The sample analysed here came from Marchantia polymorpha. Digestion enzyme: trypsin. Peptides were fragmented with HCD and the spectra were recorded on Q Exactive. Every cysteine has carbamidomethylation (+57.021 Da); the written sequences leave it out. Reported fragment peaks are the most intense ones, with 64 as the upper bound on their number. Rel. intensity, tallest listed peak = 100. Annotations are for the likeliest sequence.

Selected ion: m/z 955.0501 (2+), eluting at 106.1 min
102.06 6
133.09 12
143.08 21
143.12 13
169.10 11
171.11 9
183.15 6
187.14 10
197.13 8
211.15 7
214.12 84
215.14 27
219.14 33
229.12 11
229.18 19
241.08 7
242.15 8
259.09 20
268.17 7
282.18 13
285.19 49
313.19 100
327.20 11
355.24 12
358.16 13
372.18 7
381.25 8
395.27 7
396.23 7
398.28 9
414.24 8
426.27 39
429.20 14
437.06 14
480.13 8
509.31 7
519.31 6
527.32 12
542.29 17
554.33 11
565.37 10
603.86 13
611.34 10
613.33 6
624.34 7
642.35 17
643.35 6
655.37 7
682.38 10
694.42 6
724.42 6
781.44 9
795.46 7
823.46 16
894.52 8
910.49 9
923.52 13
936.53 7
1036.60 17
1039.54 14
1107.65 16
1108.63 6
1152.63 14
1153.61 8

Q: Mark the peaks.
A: {"imm(E)": 102.06, "b(2)": 143.08, "b(3)": 214.12, "y(2)": 219.14, "internal-AAV": 242.15, "internal-PIA": 282.18, "a(4)": 285.19, "b(4)": 313.19, "internal-AAVI": 355.24, "internal-VEE": 358.16, "internal-EEI": 372.18, "internal-PIAI": 395.27, "a(5)": 398.28, "b(5)": 426.27, "internal-AVEE": 429.20, "b(6)-H2O": 509.31, "b(6)": 527.32, "internal-PIAIAV": 565.37, "b(7)-H2O": 624.34, "b(7)": 642.35, "b(10)": 923.52, "b(11)": 1036.60, "b(12)": 1107.65}

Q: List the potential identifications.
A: AAAVITDPIAIAVEEILTV, 0.99

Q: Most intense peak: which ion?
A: Ion: b(4). m/z: 313.19. Corresponds to the first 4 residues (AAAV), charge 1+.

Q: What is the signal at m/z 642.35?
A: The m/z 642.35 peak is b(7), meaning the first 7 residues (AAAVITD), charge 1+.

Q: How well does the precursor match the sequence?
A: Calculated m/z 955.0482 implies an error of +1.9 ppm.

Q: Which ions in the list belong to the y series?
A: y2.